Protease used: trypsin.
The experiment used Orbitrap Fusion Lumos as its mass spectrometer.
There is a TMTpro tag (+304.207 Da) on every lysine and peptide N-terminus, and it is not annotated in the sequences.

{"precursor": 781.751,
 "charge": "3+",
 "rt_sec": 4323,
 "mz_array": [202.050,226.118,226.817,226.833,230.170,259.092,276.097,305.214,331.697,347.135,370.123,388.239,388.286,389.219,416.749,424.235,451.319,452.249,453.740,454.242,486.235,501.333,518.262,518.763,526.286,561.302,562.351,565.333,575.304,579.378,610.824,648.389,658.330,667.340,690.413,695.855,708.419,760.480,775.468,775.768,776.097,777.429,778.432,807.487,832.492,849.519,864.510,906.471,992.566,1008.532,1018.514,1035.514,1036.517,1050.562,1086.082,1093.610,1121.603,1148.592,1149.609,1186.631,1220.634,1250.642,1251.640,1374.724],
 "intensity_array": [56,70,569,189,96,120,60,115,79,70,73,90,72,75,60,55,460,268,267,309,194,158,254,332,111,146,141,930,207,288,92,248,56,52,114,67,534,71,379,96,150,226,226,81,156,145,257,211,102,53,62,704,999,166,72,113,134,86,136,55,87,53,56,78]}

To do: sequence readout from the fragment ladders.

Precursor at m/z 781.751 and 3+, hence neutral mass 2342.231 Da.

Start at 19.018 (water plus a proton) and follow the y series from the C-terminus:
y1 451.319: +432.301 = K(+304.21)
y2 579.378: +128.059 = Q
y3 708.419: +129.041 = E
y4 807.487: +99.068 = V
y5 864.510: +57.023 = G
y(n) 992.566: +128.056 = maybe Q, or A + G; order not shown
y(n) 1093.610: +101.044 = T
Intact peptide (MH+) less the final y ion: 1249.63 = residues left unassigned

For the b series, read from the N-terminus and start from a proton (1.007):
b1 452.249: +451.242 = M(+15.99) with the terminal +304.21
b2 565.333: +113.084 = L/I
b4 775.468: +210.135 = maybe L/I + P; order not shown
b5 832.492: +57.024 = G
b(n) 1050.562: +218.070 = maybe A + M(+15.99), or M + S; order not shown
b(n) 1121.603: +71.041 = A
b(n) 1250.642: +129.039 = E

What the steps support is M(ox)L[gap 210.135]G[gap 218.070]AET[gap 128.056]GVEQK; they leave the rest open. L = Leu or Ile.

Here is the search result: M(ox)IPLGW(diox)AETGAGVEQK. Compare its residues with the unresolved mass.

210.135: PL, 210.137 by calculation
218.070: W(diox), 218.069 by calculation
128.056: GA, 128.059 by calculation
The whole peptide comes to 2342.244 Da, against 2342.231 measured.

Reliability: very likely
Labelled peaks: 305.214 -> whole tag; 347.135 -> GW(diox)A internal; 451.319 -> y_1; 452.249 -> b_1; 486.235 -> PLGW(diox) internal; 501.333 -> b_2-CH4SO; 562.351 -> y_2-NH3; 565.333 -> b_2; 579.378 -> y_2; 690.413 -> y_3-H2O; 708.419 -> y_3; 775.468 -> b_4; 807.487 -> y_4; 832.492 -> b_5; 864.510 -> y_5; 992.566 -> y_7; 1050.562 -> b_6; 1093.610 -> y_8; 1121.603 -> b_7; 1250.642 -> b_8; 1251.640 -> b_8 iso1